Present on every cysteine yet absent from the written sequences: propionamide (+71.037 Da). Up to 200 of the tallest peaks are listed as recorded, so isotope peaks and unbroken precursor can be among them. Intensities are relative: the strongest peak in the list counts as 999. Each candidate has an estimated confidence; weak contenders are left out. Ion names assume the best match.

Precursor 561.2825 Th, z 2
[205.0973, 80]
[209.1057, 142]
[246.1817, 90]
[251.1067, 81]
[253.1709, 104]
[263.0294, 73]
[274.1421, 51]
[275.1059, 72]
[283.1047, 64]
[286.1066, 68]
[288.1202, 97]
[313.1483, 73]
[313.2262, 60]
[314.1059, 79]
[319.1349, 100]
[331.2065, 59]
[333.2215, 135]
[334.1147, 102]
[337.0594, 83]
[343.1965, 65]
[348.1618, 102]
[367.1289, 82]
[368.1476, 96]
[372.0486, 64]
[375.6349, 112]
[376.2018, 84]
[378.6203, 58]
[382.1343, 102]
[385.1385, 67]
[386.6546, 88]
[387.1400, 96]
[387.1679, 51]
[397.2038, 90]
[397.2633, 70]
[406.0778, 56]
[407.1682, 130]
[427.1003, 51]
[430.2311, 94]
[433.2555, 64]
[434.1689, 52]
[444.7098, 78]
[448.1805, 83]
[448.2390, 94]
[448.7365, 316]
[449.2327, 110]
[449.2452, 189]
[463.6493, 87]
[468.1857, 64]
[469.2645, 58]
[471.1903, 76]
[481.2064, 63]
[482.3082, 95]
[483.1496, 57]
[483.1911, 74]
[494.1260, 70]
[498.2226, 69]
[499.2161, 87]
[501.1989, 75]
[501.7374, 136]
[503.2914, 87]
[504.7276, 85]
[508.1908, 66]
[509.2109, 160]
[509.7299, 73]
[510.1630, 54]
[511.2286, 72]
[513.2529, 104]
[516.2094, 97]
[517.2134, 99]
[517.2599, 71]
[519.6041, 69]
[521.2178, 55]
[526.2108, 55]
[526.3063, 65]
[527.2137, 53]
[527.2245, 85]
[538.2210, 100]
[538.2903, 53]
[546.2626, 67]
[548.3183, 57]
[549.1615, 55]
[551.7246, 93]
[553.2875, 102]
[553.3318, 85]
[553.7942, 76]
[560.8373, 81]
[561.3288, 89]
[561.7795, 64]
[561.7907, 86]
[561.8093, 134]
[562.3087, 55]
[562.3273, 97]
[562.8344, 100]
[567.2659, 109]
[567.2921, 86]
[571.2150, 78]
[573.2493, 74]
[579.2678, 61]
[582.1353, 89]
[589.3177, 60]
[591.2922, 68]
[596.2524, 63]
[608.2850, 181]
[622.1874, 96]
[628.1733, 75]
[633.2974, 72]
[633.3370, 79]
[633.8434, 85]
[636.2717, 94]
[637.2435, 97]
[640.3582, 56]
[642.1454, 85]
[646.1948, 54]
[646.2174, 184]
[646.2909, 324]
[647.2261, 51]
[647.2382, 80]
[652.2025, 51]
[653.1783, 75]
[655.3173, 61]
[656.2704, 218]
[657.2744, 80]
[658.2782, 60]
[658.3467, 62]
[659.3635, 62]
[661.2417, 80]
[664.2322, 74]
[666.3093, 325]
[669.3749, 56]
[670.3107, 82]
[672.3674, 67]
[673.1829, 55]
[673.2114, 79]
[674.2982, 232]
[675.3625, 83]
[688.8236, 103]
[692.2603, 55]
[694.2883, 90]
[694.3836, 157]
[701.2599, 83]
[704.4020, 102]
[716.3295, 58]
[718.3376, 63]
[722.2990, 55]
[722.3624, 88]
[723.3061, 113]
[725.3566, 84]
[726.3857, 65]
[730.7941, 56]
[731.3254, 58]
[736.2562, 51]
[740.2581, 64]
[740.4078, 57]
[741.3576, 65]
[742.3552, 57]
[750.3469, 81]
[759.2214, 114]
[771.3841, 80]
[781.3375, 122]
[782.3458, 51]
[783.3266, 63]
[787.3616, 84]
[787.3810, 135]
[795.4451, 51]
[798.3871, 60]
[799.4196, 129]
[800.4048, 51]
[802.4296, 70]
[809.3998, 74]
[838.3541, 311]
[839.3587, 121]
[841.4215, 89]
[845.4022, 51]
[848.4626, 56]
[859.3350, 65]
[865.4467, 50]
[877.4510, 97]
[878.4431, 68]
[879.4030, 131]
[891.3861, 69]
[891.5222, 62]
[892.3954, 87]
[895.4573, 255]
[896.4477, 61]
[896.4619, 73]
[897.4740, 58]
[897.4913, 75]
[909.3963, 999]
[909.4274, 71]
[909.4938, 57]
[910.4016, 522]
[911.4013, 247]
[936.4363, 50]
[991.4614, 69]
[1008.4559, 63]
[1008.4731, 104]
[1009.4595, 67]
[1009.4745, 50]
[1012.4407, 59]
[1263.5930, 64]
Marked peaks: 246.1817 is y2+, 448.2390 is y4+, 579.2678 is y5+, 666.3093 is y6+, 781.3375 is y7+, 838.3541 is y8+, 909.3963 is y9+, 1008.4731 is y10+, 504.7276 is y10++, 430.2311 is y4-H2O+, 891.3861 is y9-H2O+, 782.3458 is y7+ isotope, 839.3587 is y8+ isotope, 910.4016 is y9+ isotope, 911.4013 is y9+ 2nd isotope, 1009.4745 is y10+ isotope
ID: LVAGDSMDSVK (high)
Mods: none; Chemical formula: C46H80N12O18S; Matched intensity: 18%; Cleavages seen: 8 of 10; Protein: AP-2 complex subunit alpha-1 (AP2A1, O95782); Protein positions: 155-165; Measured neutral mass: 1120.550 Da; Order taken from the database: D8-S9, V10-K11

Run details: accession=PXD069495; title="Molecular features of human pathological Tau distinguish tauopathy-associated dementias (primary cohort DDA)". In terms of species, the sample is from Homo sapiens. Peptides were generated by digestion with trypsin. Tandem mass spectra were obtained on timsTOF Pro.